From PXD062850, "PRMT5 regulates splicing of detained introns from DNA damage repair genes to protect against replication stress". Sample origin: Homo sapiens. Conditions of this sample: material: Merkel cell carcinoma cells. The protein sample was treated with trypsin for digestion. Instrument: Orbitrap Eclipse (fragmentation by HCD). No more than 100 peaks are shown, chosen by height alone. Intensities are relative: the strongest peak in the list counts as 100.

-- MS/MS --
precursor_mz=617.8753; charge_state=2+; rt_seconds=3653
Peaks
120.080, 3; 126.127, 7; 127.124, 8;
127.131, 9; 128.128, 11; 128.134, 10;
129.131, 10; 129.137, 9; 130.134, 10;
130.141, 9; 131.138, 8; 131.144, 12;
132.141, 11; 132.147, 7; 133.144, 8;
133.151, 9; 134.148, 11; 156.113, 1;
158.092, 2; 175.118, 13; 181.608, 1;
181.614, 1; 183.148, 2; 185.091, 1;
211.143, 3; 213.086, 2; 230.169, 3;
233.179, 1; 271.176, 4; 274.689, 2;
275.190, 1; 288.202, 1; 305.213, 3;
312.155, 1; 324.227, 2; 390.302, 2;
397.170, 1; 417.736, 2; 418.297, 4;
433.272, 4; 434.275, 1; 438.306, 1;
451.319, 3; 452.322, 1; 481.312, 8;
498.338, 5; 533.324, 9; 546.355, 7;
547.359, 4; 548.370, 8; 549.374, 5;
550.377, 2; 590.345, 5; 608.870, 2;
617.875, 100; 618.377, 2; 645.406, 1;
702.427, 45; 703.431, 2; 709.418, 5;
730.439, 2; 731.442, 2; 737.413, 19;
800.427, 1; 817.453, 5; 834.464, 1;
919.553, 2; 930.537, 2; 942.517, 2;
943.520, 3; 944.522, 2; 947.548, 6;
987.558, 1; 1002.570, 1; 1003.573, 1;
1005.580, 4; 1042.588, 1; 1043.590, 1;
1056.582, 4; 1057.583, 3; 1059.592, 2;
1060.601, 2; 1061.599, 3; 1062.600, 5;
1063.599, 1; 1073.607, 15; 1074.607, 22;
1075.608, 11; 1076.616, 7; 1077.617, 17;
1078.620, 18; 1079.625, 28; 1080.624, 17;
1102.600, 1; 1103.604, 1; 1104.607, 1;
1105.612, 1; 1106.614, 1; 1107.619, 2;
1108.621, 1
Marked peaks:
| m/z | ion |
|---|---|
| 175.118 | y1 |
| 288.202 | y2 |
| 498.338 | y4 |
| 645.406 | y5 |
| 702.427 | y6 |
| 817.453 | y7 |
| 418.297 | b1 |
| 533.324 | b2 |
| 590.345 | b3 |
| 737.413 | b4 |
| 834.464 | b5 |
| 947.548 | b6 |
| 158.092 | y1-NH3 |
| 271.176 | y2-NH3 |
| 481.312 | y4-NH3 |
| 800.427 | y7-NH3 |
| 390.302 | a1 |
| 709.418 | a4 |
| 919.553 | a6 |
| 608.870 | parent-H2O^2 |
| 617.875 | parent^2 |
| 183.148 | int(PL-CO) |
| 211.143 | int(PL) |
| 324.227 | int(PLL) |
| 120.080 | immonium F |
| 305.213 | tag ion |
| 126.127 | tag reporter |
| 127.124 | tag reporter |
| 127.131 | tag reporter |
| 128.128 | tag reporter |
| 128.134 | tag reporter |
| 129.131 | tag reporter |
| 129.137 | tag reporter |
| 130.134 | tag reporter |
| 130.141 | tag reporter |
| 131.138 | tag reporter |
| 131.144 | tag reporter |
| 132.141 | tag reporter |
| 132.147 | tag reporter |
| 133.144 | tag reporter |
| 133.151 | tag reporter |
| 134.148 | tag reporter |
| 618.377 | parent^2 iso1 |
| 703.431 | y6 iso1 |
What it could be:
1) (+304.21)-LDGFPLLR (0.99)
PTMs: a TMTpro tag on the N-terminus
Formula: C52[13C]7H96N12[15N]2O14
Theoretical neutral mass: 1233.7406 Da
Precursor mass error: -3.7 ppm
Bonds covered: 7 of 7
From protein: U2 small nuclear ribonucleoprotein A' (SNRPA1, P09661)
Position in protein: 57-64
Precursor neutral mass: 1233.736 Da
Order not shown by the fragments: none